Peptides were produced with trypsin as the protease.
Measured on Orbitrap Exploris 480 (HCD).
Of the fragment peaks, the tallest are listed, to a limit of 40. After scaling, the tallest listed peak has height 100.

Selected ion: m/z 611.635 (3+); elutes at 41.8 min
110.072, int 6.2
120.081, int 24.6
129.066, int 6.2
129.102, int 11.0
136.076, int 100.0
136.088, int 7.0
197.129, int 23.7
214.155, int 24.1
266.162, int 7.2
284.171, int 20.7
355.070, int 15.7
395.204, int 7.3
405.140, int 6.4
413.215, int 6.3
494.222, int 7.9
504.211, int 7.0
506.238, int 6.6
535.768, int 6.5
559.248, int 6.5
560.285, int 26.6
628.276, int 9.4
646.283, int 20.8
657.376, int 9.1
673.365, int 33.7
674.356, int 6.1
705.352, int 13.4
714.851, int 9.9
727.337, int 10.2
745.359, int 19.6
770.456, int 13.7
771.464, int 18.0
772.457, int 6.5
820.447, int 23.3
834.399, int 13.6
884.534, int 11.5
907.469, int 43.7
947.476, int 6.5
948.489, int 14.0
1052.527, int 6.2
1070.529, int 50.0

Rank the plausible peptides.
QIYGDSVYSFLFEHK
Confidence: secure, 99%

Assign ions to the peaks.
y2+ (284.17) | y3+ (413.22) | y4+ (560.29) | y5+ (673.37) | y6+ (820.45) | y7+ (907.47) | y8+ (1070.53) | y8++ (535.77) | y12++ (714.85) | y1-H2O+ (129.10) | y2-H2O+ (266.16) | y3-H2O+ (395.20) | y8-H2O+ (1052.53) | b5-H2O+ (559.25) | b6-H2O+ (646.28) | b7-H2O+ (745.36) | a2+ (214.16) | imm(H) (110.07) | imm(F) (120.08) | imm(Y) (136.08)

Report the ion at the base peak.
That peak, m/z 136.076, is imm(Y): the immonium ion of tyrosine.

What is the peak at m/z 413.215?
The m/z 413.215 peak is y3+, meaning the last 3 residues (EHK), charge 1+.

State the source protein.
Transcriptional regulator, AraC family (Celly_1546, F0R9N8, Cellulophaga lytica), residues 230 to 244.